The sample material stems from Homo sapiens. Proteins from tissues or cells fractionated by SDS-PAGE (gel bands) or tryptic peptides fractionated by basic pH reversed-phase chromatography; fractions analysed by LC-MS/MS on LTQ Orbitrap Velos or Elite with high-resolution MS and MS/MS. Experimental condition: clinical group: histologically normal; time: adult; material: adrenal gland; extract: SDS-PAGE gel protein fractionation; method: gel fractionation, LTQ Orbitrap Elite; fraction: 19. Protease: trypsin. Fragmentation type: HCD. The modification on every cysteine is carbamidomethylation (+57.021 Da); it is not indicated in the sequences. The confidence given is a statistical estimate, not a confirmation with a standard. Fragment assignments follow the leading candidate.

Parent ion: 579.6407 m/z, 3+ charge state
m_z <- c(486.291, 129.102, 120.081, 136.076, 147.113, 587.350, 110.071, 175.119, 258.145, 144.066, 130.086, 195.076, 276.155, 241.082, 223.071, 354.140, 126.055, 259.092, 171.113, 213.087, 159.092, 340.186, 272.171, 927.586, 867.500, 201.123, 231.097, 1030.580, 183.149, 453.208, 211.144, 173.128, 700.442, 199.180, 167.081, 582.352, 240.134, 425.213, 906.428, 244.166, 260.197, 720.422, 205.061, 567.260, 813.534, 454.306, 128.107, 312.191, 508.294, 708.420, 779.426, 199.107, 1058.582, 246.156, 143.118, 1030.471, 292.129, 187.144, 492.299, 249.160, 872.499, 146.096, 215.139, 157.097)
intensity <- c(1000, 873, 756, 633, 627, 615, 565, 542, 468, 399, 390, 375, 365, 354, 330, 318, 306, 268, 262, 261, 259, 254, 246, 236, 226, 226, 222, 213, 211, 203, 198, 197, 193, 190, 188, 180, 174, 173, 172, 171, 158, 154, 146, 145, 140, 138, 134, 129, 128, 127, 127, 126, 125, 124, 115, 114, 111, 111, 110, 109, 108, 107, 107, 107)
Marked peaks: 486.29 (y4+), 129.10 (y1-H2O+), 147.11 (y1+), 110.07 (imm(H)), 258.15 (y2-H2O+), 144.07 (a1+), 130.09 (y1-NH3+), 276.16 (y2+), 241.08 (b2-H2O+), 354.14 (int. TDH), 259.09 (b2+), 340.19 (int. PLE), 231.10 (a2+), 453.21 (int. VTDH), 312.19 (int. ITP)
Sequence: (ac)-ESVTDHVNLITPLEK (probable)
Calculated monoisotopic mass: 1735.8992 Da; Explained intensity: 38%; Bonds covered: 4 of 14; From protein: Serum amyloid P-component (APCS, P02743); Residues: 33-47; Order taken from the database: E1-S2, V3-T11, P12-L13